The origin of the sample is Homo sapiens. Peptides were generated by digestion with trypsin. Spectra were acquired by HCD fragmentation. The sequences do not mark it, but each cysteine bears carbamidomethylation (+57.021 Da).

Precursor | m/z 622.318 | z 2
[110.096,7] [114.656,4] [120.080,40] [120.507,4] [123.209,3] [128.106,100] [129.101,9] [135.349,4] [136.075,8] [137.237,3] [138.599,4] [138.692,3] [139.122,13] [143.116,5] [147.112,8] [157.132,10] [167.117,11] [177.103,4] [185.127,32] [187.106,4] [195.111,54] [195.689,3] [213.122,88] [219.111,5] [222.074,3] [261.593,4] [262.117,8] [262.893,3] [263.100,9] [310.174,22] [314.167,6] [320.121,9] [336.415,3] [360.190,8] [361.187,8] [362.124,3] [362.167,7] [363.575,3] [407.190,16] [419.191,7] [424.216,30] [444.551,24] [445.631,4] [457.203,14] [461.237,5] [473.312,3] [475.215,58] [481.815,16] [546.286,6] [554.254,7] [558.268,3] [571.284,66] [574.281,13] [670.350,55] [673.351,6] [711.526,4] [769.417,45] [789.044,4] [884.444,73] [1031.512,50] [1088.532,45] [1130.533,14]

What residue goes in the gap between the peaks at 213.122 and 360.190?
The residue matching the gap of 147.068 is phenylalanine (F), residue mass 147.068.

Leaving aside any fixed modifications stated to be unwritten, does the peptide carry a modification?
Yes, it has acetylation on the N-terminus.

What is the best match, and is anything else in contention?
1) (ac)-LGFDVVFNYK - 99%

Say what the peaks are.
120.08 → F immonium
128.11 → a1
129.10 → y1-H2O
136.08 → Y immonium
147.11 → y1
185.13 → a2
195.11 → b2-H2O
213.12 → b2
262.12 → internal FN
263.10 → internal FD
310.17 → y2
314.17 → internal DVV
320.12 → internal GFD
360.19 → b3
361.19 → internal VFN
362.17 → internal FDV
407.19 → y3-NH3
419.19 → internal GFDV
424.22 → y3
457.20 → b4-H2O
461.24 → internal FDVV
475.22 → b4
546.29 → a5
554.25 → y4-NH3
571.28 → y4
574.28 → b5
670.35 → y5
673.35 → b6
769.42 → y6
884.44 → y7
1031.51 → y8
1088.53 → y9

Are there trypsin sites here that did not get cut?
Zero.